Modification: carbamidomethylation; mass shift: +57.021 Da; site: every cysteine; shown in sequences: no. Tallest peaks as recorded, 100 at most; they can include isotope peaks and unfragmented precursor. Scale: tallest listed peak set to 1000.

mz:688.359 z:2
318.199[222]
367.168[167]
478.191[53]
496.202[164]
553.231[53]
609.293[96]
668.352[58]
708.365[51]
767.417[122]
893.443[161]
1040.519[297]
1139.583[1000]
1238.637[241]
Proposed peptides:
  HVVFGQVIEGM(+31.99)K: 85%
  other: 15%
Mods: dioxidation on M11 | Molecular formula: C61H98N16O18S | Calculated monoisotopic mass: 1374.6966 Da | Share of listed intensity explained: 98% | Residues whose order the peaks leave open: G5-Q6, G10-K12
Fragment ions:
y10	1139.583
y9	1040.519
y11	1238.637
b3-18	318.199
y3	367.168
y4	496.202
y8	893.443
b7	767.417
y5	609.293
b6	668.352
y4-18	478.191
y6	708.365

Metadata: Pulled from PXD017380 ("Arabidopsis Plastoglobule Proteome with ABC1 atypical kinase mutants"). The sample derives from Arabidopsis thaliana. The sample: strain: Col-0; time: 2.5 weeks growth; medium: soil, 16 hour photoperiod. Proteolytic enzyme: trypsin. Mass spectrometer used: Q Exactive.